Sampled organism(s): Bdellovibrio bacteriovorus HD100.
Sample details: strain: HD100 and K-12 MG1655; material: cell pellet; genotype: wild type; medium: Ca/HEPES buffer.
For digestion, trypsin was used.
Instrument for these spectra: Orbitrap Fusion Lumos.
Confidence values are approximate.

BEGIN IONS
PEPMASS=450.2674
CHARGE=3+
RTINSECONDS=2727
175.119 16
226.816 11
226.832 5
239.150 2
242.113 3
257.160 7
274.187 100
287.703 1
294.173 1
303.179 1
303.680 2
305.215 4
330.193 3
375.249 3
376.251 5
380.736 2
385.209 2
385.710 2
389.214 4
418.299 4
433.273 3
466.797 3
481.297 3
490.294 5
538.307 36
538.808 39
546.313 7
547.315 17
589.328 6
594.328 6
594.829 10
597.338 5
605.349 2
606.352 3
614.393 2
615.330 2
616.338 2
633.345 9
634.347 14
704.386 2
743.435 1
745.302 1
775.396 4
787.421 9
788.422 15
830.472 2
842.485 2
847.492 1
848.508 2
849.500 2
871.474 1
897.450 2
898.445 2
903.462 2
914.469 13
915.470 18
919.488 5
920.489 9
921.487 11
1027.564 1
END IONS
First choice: (tmtpro)-LRGESLDVR [99%]
Elemental formula: C51[13C]7H102N16[15N]2O18
Calculated mass: 1347.7795 Da
Error: +0.6 ppm
Matched intensity: 53%
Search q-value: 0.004
Protein match: Aldehyde dehydrogenase (aldH, Q6MKW1)
Organism: Bdellovibrio bacteriovorus
Measured neutral mass: 1347.780 Da
Peaks accounted for: {"175.119": "y1", "274.187": "y2", "389.214": "y3", "589.328": "y5", "775.396": "y7", "418.299": "b1", "287.703": "b2²⁺", "380.736": "b4²⁺", "847.492": "b5", "538.307": "b7²⁺", "257.160": "y2-NH3", "914.469": "y8-NH3", "614.393": "b3-NH3", "743.435": "b4-NH3", "830.472": "b5-NH3", "305.215": "whole tag", "538.808": "b7²⁺ M+1"}